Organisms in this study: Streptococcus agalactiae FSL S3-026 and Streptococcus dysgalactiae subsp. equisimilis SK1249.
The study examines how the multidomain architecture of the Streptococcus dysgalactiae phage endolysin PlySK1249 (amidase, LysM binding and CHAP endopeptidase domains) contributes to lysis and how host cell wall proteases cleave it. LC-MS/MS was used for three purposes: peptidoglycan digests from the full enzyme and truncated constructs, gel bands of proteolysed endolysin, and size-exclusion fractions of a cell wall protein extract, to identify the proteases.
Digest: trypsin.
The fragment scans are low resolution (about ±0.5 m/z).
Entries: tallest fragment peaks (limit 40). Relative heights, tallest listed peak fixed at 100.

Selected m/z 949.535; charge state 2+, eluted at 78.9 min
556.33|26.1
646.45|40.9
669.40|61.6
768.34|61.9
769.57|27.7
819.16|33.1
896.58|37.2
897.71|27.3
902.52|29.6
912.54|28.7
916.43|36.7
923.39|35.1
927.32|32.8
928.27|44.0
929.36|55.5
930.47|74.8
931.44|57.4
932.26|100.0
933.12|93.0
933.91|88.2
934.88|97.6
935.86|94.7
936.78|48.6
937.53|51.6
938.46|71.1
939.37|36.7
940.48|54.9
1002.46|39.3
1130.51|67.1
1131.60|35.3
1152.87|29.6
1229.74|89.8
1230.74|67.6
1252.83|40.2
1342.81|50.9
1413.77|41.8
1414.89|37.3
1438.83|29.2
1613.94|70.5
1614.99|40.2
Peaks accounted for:
- 556.33: b5
- 646.45: y6
- 669.40: b6
- 768.34: b7
- 896.58: b8
- 897.71: b8+i
- 940.48: prec-H2O²⁺
- 1002.46: y9
- 1130.51: y10
- 1131.60: y10+i
- 1229.74: y11
- 1230.74: y11+i
- 1252.83: b11
- 1342.81: y12
- 1413.77: y13
- 1414.89: y13+i
- 1438.83: b13
- 1613.94: y15
- 1614.99: y15+i
Peptide call: HFSIAIVQNELGEILSK - 0.90
PTMs: none
Molecular formula: C86H140N22O26
Bonds covered: 8 of 16
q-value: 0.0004
Observed mass: 1897.055 Da